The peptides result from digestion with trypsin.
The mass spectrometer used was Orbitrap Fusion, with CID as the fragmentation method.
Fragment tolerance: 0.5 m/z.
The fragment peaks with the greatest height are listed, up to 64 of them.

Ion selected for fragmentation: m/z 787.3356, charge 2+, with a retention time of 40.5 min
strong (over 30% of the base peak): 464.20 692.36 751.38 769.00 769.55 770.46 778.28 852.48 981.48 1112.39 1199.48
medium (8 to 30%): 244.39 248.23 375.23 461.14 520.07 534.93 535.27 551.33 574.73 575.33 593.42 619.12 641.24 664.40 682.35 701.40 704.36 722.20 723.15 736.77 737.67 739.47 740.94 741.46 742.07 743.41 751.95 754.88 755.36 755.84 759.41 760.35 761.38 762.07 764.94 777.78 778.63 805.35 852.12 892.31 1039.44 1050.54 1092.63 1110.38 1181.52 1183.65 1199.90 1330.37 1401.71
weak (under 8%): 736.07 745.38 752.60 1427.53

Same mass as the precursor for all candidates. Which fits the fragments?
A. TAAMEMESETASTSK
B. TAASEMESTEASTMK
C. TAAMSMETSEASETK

Candidate C: TAAMSMETSEASETK. b and y ions matched: 10 for A, 6 for B and 20 for C.

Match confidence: 99%
Peaks accounted for:
* 248.23 = y2
* 375.23 = b4
* 464.20 = y4
* 535.27 = y5
* 575.33 = b6-H2O
* 593.42 = b6
* 664.40 = y6
* 692.36 = y13-H2O^2
* 701.40 = y13^2
* 704.36 = b7-H2O
* 722.20 = b7
* 736.77 = y14^2
* 751.38 = y7
* 778.28 = precursor-H2O^2
* 805.35 = b8-H2O
* 852.48 = y8
* 892.31 = b9-H2O
* 981.48 = y9
* 1039.44 = b10
* 1110.38 = b11
* 1112.39 = y10
* 1181.52 = y11-H2O
* 1199.48 = y11
* 1401.71 = y13
* 1427.53 = b14